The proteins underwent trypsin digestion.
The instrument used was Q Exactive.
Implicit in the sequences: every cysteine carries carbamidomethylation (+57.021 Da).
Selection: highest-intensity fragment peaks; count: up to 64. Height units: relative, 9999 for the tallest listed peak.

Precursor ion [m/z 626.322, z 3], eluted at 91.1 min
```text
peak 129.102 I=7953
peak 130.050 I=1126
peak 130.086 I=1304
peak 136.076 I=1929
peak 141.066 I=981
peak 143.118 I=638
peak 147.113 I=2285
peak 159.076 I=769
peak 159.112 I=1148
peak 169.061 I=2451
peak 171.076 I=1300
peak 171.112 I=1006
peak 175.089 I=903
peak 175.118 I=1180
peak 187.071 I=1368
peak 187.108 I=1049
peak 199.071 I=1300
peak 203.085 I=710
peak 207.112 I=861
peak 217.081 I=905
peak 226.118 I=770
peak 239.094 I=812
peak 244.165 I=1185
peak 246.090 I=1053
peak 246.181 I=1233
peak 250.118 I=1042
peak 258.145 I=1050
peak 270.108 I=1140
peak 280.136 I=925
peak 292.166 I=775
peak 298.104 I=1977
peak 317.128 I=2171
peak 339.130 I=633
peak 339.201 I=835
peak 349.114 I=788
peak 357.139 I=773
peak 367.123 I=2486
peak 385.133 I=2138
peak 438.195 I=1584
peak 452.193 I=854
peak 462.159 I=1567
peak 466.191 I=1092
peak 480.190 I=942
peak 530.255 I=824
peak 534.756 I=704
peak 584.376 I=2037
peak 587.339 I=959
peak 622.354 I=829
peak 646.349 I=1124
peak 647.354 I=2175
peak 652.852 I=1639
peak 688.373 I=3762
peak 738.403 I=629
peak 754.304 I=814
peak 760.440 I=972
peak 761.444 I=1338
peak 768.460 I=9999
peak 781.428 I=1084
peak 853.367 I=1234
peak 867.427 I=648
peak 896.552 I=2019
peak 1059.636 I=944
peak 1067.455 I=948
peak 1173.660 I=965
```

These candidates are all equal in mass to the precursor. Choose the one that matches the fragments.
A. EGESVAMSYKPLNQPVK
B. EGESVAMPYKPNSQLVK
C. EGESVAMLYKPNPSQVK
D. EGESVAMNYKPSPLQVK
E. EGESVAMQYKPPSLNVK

D: EGESVAMNYKPSPLQVK.

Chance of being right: 0.99
Ions assigned: 129.102 [y1-H2O]; 130.086 [y1-NH3]; 136.076 [imm(Y)]; 143.118 [internal VA-CO]; 147.113 [y1]; 159.076 [a2]; 159.112 [internal SV-CO]; 169.061 [b2-H2O]; 171.112 [internal VA]; 175.089 [internal AM-CO]; 187.071 [b2]; 187.108 [internal SV]; 199.071 [internal ES-H2O]; 203.085 [internal AM]; 217.081 [internal ES]; 244.165 [y4^2+]; 246.090 [internal MN]; 246.181 [y2]; 258.145 [internal SVA]; 292.166 [internal YK]; 298.104 [b3-H2O]; 317.128 [internal AMN]; 339.201 [internal PLQ]; 385.133 [b4-H2O]; 480.190 [internal AMNY]; 584.376 [y5]; 587.339 [y10^2+]; 622.354 [internal PSPLQV]; 652.852 [y11^2+]; 688.373 [y12^2+]; 768.460 [y7]; 781.428 [y14^2+]; 896.552 [y8]; 1173.660 [y10]